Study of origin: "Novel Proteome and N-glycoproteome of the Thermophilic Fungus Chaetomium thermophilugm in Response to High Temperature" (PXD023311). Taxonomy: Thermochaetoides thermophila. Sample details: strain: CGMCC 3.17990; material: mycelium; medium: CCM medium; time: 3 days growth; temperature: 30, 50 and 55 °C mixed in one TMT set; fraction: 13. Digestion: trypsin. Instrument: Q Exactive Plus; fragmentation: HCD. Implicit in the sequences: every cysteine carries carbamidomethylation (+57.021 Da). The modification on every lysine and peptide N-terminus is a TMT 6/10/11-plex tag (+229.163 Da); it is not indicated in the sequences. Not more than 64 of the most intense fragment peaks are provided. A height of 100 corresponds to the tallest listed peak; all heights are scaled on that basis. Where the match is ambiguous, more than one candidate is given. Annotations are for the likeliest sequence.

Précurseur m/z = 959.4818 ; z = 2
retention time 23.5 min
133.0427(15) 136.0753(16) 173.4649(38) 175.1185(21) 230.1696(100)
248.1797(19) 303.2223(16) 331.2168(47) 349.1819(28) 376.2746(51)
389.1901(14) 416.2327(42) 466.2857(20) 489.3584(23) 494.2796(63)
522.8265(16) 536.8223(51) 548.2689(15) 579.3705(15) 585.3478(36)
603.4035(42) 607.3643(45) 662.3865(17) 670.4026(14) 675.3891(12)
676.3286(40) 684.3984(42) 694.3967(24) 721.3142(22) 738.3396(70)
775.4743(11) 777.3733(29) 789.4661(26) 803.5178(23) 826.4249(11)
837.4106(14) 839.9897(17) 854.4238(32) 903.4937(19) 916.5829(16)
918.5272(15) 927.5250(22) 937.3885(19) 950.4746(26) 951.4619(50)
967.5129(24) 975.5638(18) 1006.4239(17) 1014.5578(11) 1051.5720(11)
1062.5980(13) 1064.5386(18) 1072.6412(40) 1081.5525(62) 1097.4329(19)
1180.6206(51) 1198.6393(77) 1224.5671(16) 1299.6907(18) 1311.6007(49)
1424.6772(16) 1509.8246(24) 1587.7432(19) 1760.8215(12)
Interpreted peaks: 175.1185 is y1 +R, 349.1819 is y3 +SS, 738.3396 is y6 +PYE, 837.4106 is y7 +V, 1064.5386 is y9 +IN, 1224.5671 is y10 +C, 1311.6007 is y11 +S, 1424.6772 is y12 +I, 1587.7432 is y13 +Y, 331.2168 is b1 +T, 494.2796 is b2 +Y, 607.3643 is b3 +I, 694.3967 is b4 +S, 854.4238 is b5 +C, 967.5129 is b6 +I, 1081.5525 is b7 +N, 1180.6206 is b8 +V, 721.3142 is y6-17, 303.2223 is a1, 466.2857 is a2, 579.3705 is a3, 950.4746 is p-18(2+), 133.0427 is C(cam) immonium, 136.0753 is Y immonium, 230.1696 is cleaved tag
Matches: {"TYISCINVPYESSR": 0.99}
Modified residues: only the fixed ones | Calculated mass: 1916.9505 Da | Error: -0.8 ppm | Source protein: ubiquitinyl hydrolase 1 (CTHT_0061210, G0SF90) | Position in protein: 370-383